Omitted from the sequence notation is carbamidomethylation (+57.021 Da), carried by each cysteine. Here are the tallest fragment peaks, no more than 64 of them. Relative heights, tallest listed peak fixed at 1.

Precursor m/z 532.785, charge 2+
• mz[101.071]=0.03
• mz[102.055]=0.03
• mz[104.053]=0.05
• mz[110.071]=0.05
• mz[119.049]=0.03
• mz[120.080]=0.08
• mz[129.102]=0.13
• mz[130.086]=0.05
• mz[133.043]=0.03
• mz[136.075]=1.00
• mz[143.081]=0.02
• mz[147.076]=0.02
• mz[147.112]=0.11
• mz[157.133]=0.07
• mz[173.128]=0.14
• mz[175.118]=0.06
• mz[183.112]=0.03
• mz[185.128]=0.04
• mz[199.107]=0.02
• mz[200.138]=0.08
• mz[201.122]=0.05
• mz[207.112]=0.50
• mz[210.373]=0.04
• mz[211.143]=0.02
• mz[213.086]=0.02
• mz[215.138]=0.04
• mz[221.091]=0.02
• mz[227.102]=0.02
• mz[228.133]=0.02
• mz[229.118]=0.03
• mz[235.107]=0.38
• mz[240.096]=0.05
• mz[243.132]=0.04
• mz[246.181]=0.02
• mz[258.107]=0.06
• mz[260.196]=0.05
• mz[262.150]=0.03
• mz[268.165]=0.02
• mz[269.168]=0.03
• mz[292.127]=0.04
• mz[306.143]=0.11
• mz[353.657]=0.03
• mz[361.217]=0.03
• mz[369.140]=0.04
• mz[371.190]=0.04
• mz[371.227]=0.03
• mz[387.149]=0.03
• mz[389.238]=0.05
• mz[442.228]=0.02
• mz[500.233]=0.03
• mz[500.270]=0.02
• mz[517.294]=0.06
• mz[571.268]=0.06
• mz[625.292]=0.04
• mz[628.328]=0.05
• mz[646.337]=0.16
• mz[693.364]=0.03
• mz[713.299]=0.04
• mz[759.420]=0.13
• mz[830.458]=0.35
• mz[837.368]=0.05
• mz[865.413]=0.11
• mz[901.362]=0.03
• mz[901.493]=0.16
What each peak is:
imm Q	101.071
imm E	102.055
y1-H2O	129.102
y1-NH3	130.086
imm Y	136.075
int. AA	143.081
y1	147.112
int. AI-CO	157.133
int. AI	185.128
a2	207.112
int. IE-CO	215.138
b2	235.107
int. EQ-H2O	240.096
int. IE	243.132
int. EQ	258.107
y2	260.196
b3	306.143
int. EQE-H2O	369.140
int. IEQ	371.190
y3-H2O	371.227
int. EQE	387.149
y3	389.238
int. AIEQ	442.228
int. IEQE	500.233
y4-NH3	500.270
y4	517.294
y5-H2O	628.328
y5	646.337
y6	759.420
y7	830.458
y8	901.493
Sequences that fit:
  YAAIEQELK 0.99
Molecular formula: C48H77N11O16; Theoretical neutral mass: 1063.5550 Da; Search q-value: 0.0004; Source protein: Major antigen-like (LOC116302483, A0A6P8IMP2)

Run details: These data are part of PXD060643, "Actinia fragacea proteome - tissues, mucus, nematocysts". Organism(s): Actinia fragacea. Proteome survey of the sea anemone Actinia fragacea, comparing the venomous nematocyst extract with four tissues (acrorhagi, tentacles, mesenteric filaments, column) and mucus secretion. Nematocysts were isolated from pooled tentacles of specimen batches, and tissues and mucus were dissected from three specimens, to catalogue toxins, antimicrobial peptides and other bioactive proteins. Conditions of this sample: extract: SDT buffer protein extract, trypsin digest. The sample was digested using trypsin. Instrument: Q Exactive HF, HCD.